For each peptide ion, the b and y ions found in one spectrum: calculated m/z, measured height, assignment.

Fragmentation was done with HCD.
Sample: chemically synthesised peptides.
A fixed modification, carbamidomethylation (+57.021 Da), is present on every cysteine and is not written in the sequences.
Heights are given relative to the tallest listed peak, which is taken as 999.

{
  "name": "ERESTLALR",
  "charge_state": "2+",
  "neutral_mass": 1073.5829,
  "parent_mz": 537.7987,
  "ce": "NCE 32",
  "peaks": [[175.1190, 452, "y1"], [286.1510, 78, "b2"], [288.2030, 50, "y2"], [358.6823, 16, "b6++"], [359.2401, 107, "y3"], [394.2009, 23, "b7++"], [415.1936, 28, "b3"], [472.3242, 89, "y4"], [473.2774, 999, "y8++"], [502.2256, 8, "b4"], [573.3719, 91, "y5"], [603.2733, 36, "b5"], [660.4039, 186, "y6"], [716.3574, 89, "b6"], [787.3945, 270, "b7"], [789.4465, 253, "y7"], [900.4785, 167, "b8"]]
}

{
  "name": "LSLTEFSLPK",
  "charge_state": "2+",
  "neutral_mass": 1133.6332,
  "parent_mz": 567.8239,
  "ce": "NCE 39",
  "peaks": [[147.1128, 115, "y1"], [201.1234, 300, "b2"], [244.1656, 999, "y2"], [314.2074, 10, "b3"], [357.2496, 116, "y3"], [415.2551, 14, "b4"], [444.2816, 113, "y4"], [544.2977, 5, "b5"], [591.3501, 163, "y5"], [691.3661, 9, "b6"], [720.3926, 152, "y6"], [778.3981, 8, "b7"], [821.4404, 264, "y7"], [934.5244, 108, "y8"], [1021.5565, 115, "y9"]]
}

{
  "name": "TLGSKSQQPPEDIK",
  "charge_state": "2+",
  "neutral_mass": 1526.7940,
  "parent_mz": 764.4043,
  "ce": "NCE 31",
  "peaks": [[147.1128, 143, "y1"], [215.1390, 135, "b2"], [260.1969, 381, "y2"], [272.1605, 45, "b3"], [359.1925, 67, "b4"], [375.2238, 78, "y3"], [415.7220, 7, "b8++"], [487.2875, 61, "b5"], [504.2664, 25, "y4"], [574.3195, 62, "b6"], [585.3117, 67, "y10++"], [601.3192, 142, "y5"], [628.8277, 50, "y11++"], [634.8095, 31, "b12++"], [657.3384, 310, "y12++"], [691.3515, 25, "b13++"], [698.3719, 999, "y6"], [702.3781, 89, "b7"], [713.8804, 69, "y13++"], [826.4305, 48, "y7"], [830.4366, 411, "b8"], [927.4894, 35, "b9"], [954.4891, 40, "y8"], [1041.5211, 267, "y9"], [1153.5848, 32, "b11"], [1169.6161, 55, "y10"], [1256.6481, 28, "y11"], [1268.6117, 189, "b12"], [1313.6696, 168, "y12"], [1381.6958, 39, "b13"]]
}

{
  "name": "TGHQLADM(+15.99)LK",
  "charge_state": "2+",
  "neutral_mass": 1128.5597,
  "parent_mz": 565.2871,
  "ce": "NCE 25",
  "peaks": [[147.1128, 71, "y1"], [159.0764, 7, "b2"], [260.1969, 17, "y2"], [296.1353, 234, "b3"], [407.2323, 77, "y3"], [424.1939, 146, "b4"], [435.6924, 38, "b8++"], [486.2526, 999, "y8++"], [514.7633, 87, "y9++"], [522.2592, 56, "y4"], [537.2780, 109, "b5"], [593.2963, 161, "y5"], [608.3151, 40, "b6"], [706.3804, 231, "y6"], [723.3420, 66, "b7"], [834.4390, 230, "y7"], [870.3774, 16, "b8"], [983.4615, 67, "b9"]]
}

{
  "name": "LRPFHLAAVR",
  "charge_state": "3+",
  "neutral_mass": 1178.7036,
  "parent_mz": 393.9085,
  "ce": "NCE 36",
  "peaks": [[175.1190, 999, "y1"], [270.1924, 155, "b2"], [274.1874, 37, "y2"], [326.1899, 127, "b5++"], [345.2245, 189, "y3"], [416.2616, 766, "y4"], [418.2505, 97, "b7++"], [514.3137, 397, "b4"], [529.3456, 472, "y5"], [651.3726, 348, "b5"]]
}

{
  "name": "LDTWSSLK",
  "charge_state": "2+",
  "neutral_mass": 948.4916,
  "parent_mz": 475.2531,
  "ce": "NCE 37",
  "peaks": [[147.1128, 507, "y1"], [229.1183, 565, "b2"], [260.1969, 344, "y2"], [330.1660, 43, "b3"], [347.2289, 537, "y3"], [361.1976, 6, "y6++"], [434.2609, 999, "y4"], [620.3402, 390, "y5"], [690.3093, 12, "b6"], [721.3879, 510, "y6"], [836.4149, 422, "y7"]]
}

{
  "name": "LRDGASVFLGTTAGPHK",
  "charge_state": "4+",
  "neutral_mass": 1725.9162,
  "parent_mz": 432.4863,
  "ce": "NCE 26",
  "peaks": [[147.1128, 132, "y1"], [191.1159, 16, "y3++"], [219.6266, 12, "y4++"], [257.1426, 20, "b5++"], [270.1924, 22, "b2"], [284.1717, 43, "y2"], [294.4995, 25, "y9+++"], [300.6586, 48, "b6++"], [305.6690, 107, "y6++"], [343.5223, 103, "y10+++"], [350.1928, 23, "b7++"], [356.1928, 79, "y7++"], [376.5451, 20, "y11+++"], [381.2245, 60, "y3"], [384.7036, 782, "y8++"], [423.7271, 34, "b8++"], [438.2459, 210, "y4"], [441.2456, 642, "y9++"], [442.2408, 130, "b4"], [448.2420, 16, "y14+++"], [509.2831, 242, "y5"], [513.2780, 316, "b5"], [514.7798, 791, "y10++"], [564.3140, 52, "y11++"], [600.3100, 936, "b6"], [607.8300, 34, "y12++"], [610.3307, 326, "y6"], [699.3784, 593, "b7"], [711.3784, 124, "y7"], [722.3832, 13, "b15++"], [768.3999, 999, "y8"], [846.4468, 182, "b8"], [881.4839, 125, "y9"], [1028.5524, 24, "y10"]]
}

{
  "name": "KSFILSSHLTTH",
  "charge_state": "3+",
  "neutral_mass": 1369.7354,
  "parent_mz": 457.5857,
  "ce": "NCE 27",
  "peaks": [[156.0768, 665, "y1"], [216.1343, 81, "b2"], [257.1244, 154, "y2"], [304.6612, 281, "y5++"], [358.1721, 271, "y3"], [363.2027, 26, "b3"], [391.6932, 143, "y7++"], [448.2352, 415, "y8++"], [450.7505, 173, "b8++"], [471.2562, 393, "y4"], [476.2867, 110, "b4"], [504.7773, 372, "y9++"], [507.2926, 48, "b9++"], [557.8164, 42, "b10++"], [578.3115, 447, "y10++"], [589.3708, 56, "b5"], [608.3151, 192, "y5"], [621.8275, 999, "y11++"], [676.4028, 29, "b6"], [695.3471, 179, "y6"], [763.4349, 73, "b7"], [782.3792, 475, "y7"], [895.4632, 478, "y8"], [900.4938, 50, "b8"], [1008.5472, 106, "y9"]]
}

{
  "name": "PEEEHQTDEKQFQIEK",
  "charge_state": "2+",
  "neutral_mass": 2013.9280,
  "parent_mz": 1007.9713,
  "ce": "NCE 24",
  "peaks": [[276.1554, 65, "y2"], [389.2395, 158, "y3"], [485.1878, 106, "b4"], [517.2980, 98, "y4"], [622.2467, 230, "b5"], [664.3665, 84, "y5"], [750.3053, 222, "b6"], [765.8810, 240, "y12++"], [792.4250, 74, "y6"], [813.8552, 168, "b13++"], [830.4023, 197, "y13++"], [851.3530, 84, "b7"], [870.3972, 614, "b14++"], [894.9236, 417, "y14++"], [920.5200, 145, "y7"], [934.9185, 999, "b15++"], [959.4449, 50, "y15++"], [966.3799, 391, "b8"], [1049.5626, 283, "y8"], [1095.4225, 198, "b9"], [1164.5895, 97, "y9"], [1223.5175, 84, "b10"], [1265.6372, 136, "y10"], [1351.5760, 64, "b11"], [1498.6445, 78, "b12"], [1530.7546, 181, "y12"], [1626.7030, 196, "b13"]]
}